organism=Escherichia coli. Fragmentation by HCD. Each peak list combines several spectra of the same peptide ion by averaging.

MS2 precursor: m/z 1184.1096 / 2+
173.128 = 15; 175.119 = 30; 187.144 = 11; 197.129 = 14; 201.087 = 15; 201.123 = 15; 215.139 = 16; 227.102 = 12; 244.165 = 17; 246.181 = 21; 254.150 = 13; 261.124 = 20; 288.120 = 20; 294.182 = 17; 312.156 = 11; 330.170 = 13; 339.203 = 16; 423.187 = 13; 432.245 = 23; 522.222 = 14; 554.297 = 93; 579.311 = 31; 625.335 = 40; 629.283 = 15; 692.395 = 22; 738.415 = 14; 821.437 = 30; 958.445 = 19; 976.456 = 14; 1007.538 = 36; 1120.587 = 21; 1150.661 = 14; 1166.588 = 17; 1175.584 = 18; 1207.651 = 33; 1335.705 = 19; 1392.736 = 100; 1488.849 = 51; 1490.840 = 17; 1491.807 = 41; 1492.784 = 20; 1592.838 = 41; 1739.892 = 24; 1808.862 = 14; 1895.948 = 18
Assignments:
| m/z | ion |
|---|---|
| 294.182 | y2 |
| 554.297 | y4 |
| 625.335 | y5 |
| 738.415 | y6 |
| 1150.661 | y10 |
| 1488.849 | y13 |
| 215.139 | b2 |
| 330.170 | b3 |
| 197.129 | b2-H2O |
| 312.156 | b3-H2O |
| 187.144 | a2 |
| 1175.584 | precursor-NH3 2+ |
| 288.120 | internal TDA |
| 339.203 | internal PQI |
Top candidate: ITDAYAEN[Deamidated]PQIAN[Deamidated]LLLAPYFK - probable, 90%
Elemental formula: C111H167N23O34
Calculated mass: 2366.2046 Da